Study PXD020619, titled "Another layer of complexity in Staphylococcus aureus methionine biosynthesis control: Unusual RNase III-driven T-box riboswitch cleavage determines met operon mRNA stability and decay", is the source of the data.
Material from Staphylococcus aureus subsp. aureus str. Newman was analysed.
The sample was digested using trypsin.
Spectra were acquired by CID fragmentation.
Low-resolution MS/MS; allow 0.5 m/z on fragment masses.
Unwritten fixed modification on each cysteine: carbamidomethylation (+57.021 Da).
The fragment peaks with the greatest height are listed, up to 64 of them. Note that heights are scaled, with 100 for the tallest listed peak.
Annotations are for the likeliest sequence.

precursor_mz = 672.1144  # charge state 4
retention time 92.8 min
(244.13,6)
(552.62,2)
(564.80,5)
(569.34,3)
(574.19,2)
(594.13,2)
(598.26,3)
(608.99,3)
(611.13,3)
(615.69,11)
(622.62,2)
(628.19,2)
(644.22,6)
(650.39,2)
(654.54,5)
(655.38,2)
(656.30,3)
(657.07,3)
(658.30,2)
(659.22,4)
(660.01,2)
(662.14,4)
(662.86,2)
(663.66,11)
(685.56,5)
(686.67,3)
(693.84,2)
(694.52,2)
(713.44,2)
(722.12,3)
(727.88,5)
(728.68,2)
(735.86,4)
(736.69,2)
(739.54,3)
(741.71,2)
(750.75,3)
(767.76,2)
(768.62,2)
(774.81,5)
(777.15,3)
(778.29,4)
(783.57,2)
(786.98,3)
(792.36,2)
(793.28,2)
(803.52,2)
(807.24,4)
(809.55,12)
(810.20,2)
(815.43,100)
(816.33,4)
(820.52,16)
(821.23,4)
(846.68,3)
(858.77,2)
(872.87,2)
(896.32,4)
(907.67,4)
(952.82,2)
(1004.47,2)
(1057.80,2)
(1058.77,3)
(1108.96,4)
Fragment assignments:
  685.56 y7
  722.12 b13^2
  663.66 y19-H2O^3
  809.55 a8
  820.52 b8-NH3 or y23^3
  686.67 y7 M+1
Ranking:
* LNHSNIGTEHLLLGLMKEPEGIAAK, probability 0.99
Chemical formula: C118H197N33O36S
Error: -1.3 ppm
Bonds covered: 2 of 24
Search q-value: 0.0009
Protein: ATP-dependent Clp protease ATP-binding subunit ClpC (clpC, Q99W78)
Location: 24-48
Organism: Staphylococcus aureus